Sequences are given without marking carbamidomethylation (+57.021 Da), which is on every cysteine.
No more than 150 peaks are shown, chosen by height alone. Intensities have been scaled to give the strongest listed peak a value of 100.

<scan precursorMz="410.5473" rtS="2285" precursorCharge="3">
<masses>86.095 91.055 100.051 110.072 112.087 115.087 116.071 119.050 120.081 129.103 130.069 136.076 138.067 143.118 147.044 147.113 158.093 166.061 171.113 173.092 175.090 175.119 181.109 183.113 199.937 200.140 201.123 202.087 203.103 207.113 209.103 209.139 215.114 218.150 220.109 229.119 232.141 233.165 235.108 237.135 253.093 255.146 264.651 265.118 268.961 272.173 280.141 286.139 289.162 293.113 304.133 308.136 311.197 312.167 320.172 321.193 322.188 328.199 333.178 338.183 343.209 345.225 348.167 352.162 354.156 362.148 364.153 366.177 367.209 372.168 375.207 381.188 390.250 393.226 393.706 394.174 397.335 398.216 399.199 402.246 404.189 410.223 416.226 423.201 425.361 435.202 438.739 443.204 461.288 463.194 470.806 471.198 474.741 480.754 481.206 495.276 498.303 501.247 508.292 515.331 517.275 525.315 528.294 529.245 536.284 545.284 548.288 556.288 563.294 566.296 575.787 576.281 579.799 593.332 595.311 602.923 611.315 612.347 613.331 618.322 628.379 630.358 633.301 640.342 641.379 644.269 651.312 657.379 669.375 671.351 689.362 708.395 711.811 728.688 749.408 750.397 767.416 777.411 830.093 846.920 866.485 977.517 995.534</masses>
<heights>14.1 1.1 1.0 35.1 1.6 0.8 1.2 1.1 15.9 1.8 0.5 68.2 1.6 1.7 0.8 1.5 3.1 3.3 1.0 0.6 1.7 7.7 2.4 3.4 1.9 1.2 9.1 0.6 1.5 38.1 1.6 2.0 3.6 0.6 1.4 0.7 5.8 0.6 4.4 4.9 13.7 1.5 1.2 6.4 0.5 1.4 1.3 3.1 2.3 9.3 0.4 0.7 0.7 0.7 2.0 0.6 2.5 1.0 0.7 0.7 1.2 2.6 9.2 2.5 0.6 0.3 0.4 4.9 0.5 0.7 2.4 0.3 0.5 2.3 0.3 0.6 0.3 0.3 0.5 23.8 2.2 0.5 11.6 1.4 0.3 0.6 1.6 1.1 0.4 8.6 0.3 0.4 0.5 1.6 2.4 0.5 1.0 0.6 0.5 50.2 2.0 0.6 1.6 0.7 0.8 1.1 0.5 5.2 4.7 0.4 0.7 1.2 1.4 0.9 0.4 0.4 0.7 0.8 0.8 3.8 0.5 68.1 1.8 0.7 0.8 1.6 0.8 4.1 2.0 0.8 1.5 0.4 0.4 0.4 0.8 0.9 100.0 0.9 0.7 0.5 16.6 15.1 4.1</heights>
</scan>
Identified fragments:
175.119	y1 +R
232.141	y2 +G
345.225	y3 +I
402.246	y4 +G
515.331	y5 +L
630.358	y6 +D
767.416	y7 +H
866.485	y8 +V
995.534	y9 +E
579.799	y10²⁺ +Y
235.108	b2 +AY
364.153	b3 +E
443.204	b8²⁺
158.093	y1-NH3
215.114	y2-NH3
328.199	y3-NH3
498.303	y5-NH3
612.347	y6-H2O
613.331	y6-NH3
749.408	y7-H2O
750.397	y7-NH3
375.207	y7-H2O²⁺
977.517	y9-H2O
207.113	a2
143.118	int. LG-CO
171.113	int. LG
201.123	int. EV-CO
209.139	int. VH-CO
229.119	int. EV
237.135	int. VH
253.093	int. HD
265.118	int. YE-CO
286.139	int. DLG
293.113	int. YE
348.167	int. EVH-H2O
352.162	int. VHD
366.177	int. EVH
423.201	int. HDLG
481.206	int. EVHD
529.245	int. YEVH
86.095	imm. L/I
110.072	imm. H
112.087	imm. R-NH3
136.076	imm. Y
Rank 1: AYEVHDLGIGR
Probability: 99%
Alternative assignments: none found
Modified residues: none
Molecular formula: C54H84N16O17
Monoisotopic mass: 1228.6200 Da
Cleavages seen: 10 of 10
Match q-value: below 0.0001
From protein: Alkyl hydroperoxide reductase C (ahpC, A0A0B7GXQ1)
Order not fixed by the main ion series: none

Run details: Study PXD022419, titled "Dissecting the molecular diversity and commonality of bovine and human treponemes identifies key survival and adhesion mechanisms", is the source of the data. Recorded for this sample: organism: Treponema phagedenis; material: cell pellet. Peptides were generated by digestion with trypsin. MS used: Q Exactive.